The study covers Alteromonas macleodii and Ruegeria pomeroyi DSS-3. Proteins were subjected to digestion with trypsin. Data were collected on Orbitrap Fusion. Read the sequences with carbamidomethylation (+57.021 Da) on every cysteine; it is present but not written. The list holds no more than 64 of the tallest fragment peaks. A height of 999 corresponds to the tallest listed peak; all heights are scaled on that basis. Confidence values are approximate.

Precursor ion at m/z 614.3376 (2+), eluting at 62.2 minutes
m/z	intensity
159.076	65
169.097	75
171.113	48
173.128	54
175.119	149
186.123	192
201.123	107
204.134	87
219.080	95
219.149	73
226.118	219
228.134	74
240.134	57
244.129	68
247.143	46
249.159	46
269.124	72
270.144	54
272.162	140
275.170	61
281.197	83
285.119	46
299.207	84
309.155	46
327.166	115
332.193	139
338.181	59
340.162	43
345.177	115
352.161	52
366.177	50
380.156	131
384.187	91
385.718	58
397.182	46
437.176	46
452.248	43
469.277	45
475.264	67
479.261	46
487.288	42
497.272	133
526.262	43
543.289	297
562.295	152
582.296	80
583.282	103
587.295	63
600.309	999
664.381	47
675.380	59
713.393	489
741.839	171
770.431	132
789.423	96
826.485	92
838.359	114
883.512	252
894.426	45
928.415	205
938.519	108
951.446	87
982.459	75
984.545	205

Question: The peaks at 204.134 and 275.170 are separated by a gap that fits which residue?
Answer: Gap 71.036: alanine (A), residue mass 71.037.

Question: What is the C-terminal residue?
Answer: Lysine (K)

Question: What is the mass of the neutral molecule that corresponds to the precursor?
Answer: That works out to 1226.661 Da: (m/z − 1.00728) × 2.

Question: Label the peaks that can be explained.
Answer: y2 = 204.134; y3 = 275.170; y4 = 332.193; y6 = 543.289; y7 = 600.309; y8 = 713.393; y9 = 826.485; y11 = 984.545; b3 = 244.129; b4 = 345.177; y2-H2O = 186.123; y6-NH3 = 526.262; y7-NH3 = 583.282; b3-H2O = 226.118; b4-H2O = 327.166; b5-H2O = 384.187; b6-H2O = 497.272; internal TG = 159.076; internal GL = 171.113; internal VT-CO = 173.128; internal VT = 201.123; internal GPN = 269.124; internal TGL = 272.162; internal PNGA = 340.162; internal PNGAG = 397.182

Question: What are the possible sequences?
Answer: GSVTGLIGPNGAGK
Probability correct: 99%

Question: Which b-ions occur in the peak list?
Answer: b3 and b4.

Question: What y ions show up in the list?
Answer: y2, y3, y4, y6, y7, y8, y9 and y11.

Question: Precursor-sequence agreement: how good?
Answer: From the calculated m/z, 614.3382, an error of -1.0 ppm follows.

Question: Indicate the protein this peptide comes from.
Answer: Branched-chain amino acid ABC transporter, ATP-binding protein (SPO1938, Q5LS32, Ruegeria pomeroyi), residues 61 to 74.